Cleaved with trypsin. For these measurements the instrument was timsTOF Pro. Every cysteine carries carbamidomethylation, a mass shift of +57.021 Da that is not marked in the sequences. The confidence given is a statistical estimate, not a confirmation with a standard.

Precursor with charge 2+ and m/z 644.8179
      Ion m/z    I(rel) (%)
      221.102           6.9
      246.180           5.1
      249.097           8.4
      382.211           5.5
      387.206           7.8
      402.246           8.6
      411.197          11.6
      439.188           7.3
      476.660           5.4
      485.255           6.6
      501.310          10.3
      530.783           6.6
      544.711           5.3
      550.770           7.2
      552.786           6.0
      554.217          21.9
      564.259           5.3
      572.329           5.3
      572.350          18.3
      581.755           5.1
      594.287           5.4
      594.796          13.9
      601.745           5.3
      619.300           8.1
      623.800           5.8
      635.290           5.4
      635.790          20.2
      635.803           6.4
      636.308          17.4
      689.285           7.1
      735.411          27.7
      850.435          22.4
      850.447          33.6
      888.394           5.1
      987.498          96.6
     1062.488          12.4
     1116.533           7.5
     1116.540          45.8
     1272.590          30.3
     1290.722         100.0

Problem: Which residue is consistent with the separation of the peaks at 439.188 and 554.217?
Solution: Observed difference: 115.029. Matching residue: aspartate (D). Residue mass: 115.027.

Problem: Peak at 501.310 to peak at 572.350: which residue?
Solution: It works out to 71.040, which fits alanine (A) (residue mass 71.037).

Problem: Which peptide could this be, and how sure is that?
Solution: TAEHDYAVNLR
Confidence: 0.99

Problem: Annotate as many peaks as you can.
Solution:
- 402.246: y3 +NLR
- 501.310: y4 +V
- 572.350: y5 +A
- 735.411: y6 +Y
- 850.447: y7 +D
- 987.498: y8 +H
- 1116.540: y9 +E
- 594.287: y10^2 +A
- 439.188: b4
- 554.217: b5 +D
- 485.255: y8-18^2
- 411.197: a4
- 635.803: prec-18^2
- 636.308: prec-17^2

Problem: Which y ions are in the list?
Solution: y3, y4, y5, y6, y7, y8, y9 and y10.